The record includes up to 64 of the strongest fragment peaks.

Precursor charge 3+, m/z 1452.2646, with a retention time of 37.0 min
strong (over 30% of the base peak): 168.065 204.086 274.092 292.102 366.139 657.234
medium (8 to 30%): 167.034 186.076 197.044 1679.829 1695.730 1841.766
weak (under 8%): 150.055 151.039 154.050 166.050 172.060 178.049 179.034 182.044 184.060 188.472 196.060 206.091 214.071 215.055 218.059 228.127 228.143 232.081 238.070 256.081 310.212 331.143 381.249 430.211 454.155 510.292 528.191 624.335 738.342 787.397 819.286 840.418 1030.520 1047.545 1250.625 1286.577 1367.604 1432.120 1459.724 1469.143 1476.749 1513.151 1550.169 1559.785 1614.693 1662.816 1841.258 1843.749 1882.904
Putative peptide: C(+57.02)GLVPVLAENYNK with an N-glycan of about 2878 Da, composition not settled
Reliability: highly likely
Also possible: -
Precursor neutral mass: 4353.772 Da
Explained peaks:
ion	m/z
oxonium HexNAc-2H2O	168.07
oxonium HexNAc-H2O	186.08
oxonium HexNAc	204.09
b2	218.06
oxonium NeuAc-H2O	274.09
oxonium NeuAc	292.10
internal LVP	310.21
b3	331.14
oxonium HexHexNAc	366.14
internal PVLA	381.25
b4	430.21
internal PVLAE	510.29
oxonium Hex2HexNAc	528.19
internal PVLAEN	624.34
oxonium HexHexNAcNeuAc	657.23
y6	738.34
Y1²⁺	840.42
y9-NH3	1030.52
y9	1047.55
Y0	1476.75
Y1	1679.83
Y2	1882.90

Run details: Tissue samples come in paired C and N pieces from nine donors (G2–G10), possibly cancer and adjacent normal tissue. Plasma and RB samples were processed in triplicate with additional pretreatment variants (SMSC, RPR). Protein cleavage by trypsin. Fragmentation by HCD.